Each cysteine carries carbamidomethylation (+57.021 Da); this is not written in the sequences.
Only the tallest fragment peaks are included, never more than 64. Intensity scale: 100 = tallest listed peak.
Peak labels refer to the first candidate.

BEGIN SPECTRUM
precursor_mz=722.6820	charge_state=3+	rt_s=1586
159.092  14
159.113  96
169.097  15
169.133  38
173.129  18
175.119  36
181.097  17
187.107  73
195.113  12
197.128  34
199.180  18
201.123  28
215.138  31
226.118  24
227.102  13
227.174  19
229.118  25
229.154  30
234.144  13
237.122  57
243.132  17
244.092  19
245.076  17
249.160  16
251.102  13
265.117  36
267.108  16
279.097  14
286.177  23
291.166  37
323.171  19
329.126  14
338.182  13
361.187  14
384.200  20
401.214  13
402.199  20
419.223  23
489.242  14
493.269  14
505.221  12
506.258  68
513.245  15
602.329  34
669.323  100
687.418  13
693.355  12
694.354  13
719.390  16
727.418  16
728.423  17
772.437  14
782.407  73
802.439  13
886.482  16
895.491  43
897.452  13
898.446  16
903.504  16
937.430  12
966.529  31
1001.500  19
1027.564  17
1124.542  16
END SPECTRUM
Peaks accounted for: 234.144 = y2, 291.166 = y3, 419.223 = y4, 506.258 = y5, 669.323 = y6, 782.407 = y7, 895.491 = y8, 966.529 = y9, 187.107 = b2, 286.177 = b3, 401.214 = y4-H2O, 402.199 = y4-NH3, 169.097 = b2-H2O, 159.113 = a2
Proposed peptides:
* SVVETDYDQYALLYSQGSK (confidence 0.99)
Mods: none | Formula: C96H144N22O35 | Calculated mass: 2165.0164 Da | Precursor error: +3.6 ppm | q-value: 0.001 | Protein's organism: Homo sapiens | Observed mass: 2165.024 Da | Specificity: one end was not made by the enzyme | Residues the ladder does not order: S1-V2, E4-Y10, S18-K19

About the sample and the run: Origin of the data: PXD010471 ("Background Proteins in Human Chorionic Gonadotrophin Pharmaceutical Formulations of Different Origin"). The sample was obtained from Homo sapiens. The proteins underwent trypsin digestion. MS instrument: Q Exactive | fragmentation: HCD.